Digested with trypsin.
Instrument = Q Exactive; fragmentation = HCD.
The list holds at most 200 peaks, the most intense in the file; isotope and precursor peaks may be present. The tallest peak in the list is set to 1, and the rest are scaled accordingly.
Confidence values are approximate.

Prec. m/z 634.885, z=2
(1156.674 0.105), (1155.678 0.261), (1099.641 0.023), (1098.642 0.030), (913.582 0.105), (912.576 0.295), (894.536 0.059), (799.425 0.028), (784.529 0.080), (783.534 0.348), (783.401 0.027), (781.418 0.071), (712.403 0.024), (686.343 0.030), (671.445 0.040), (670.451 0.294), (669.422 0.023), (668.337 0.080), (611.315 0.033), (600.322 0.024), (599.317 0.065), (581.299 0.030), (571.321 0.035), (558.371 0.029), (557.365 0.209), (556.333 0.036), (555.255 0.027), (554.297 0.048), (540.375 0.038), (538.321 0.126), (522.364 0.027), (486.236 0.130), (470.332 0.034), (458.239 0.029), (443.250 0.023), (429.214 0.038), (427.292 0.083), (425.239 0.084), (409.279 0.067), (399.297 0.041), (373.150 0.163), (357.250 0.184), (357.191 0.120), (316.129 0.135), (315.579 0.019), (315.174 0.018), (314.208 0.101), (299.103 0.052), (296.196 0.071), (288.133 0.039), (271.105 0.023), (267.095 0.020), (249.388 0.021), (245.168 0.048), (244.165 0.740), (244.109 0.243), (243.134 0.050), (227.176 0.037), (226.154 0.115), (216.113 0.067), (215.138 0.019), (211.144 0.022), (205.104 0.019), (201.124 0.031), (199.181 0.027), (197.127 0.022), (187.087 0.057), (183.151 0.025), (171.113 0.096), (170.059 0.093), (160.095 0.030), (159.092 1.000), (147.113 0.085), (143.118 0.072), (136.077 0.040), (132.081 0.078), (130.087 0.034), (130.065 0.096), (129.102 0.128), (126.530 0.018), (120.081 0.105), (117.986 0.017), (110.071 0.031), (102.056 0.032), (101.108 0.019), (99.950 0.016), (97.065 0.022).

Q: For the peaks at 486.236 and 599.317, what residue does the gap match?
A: Measured gap 113.081 versus residue mass 113.084: a match to leucine or isoleucine (L/I).

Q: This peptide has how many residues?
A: Residues: 11.

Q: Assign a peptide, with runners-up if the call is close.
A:
1. IGWELLSILPK, probability 0.99

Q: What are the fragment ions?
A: 147.113 y1, 244.165 y2, 357.250 y3, 470.332 y4, 557.365 y5, 670.451 y6, 783.534 y7, 912.576 y8, 1155.678 y10, 171.113 b2, 357.191 b3, 486.236 b4, 599.317 b5, 712.403 b6, 129.102 y1-H2O, 130.087 y1-NH3, 226.154 y2-H2O, 781.418 b7-H2O, 143.118 a2, 458.239 a4, 571.321 a5, 183.151 internal-LP-CO, 199.181 internal-LL-CO, 201.124 internal-LS, 211.144 internal-LP, 215.138 internal-EL-CO, 216.113 internal-GW-CO, 227.176 internal-LL, 243.134 internal-EL, 244.109 internal-GW, 288.133 internal-WE-CO, 296.196 internal-LLS-H2O, 314.208 internal-LLS, 316.129 internal-WE, 373.150 internal-GWE, 427.292 internal-LLSI, 429.214 internal-WEL, 443.250 internal-ELLS, 101.108 Imm-K, 102.056 Imm-E, 159.092 Imm-W, 160.095 Imm-W isotope, 245.168 y2 isotope, 558.371 y5 isotope, 600.322 b5 isotope, 913.582 y8 isotope, 1156.674 y10 isotope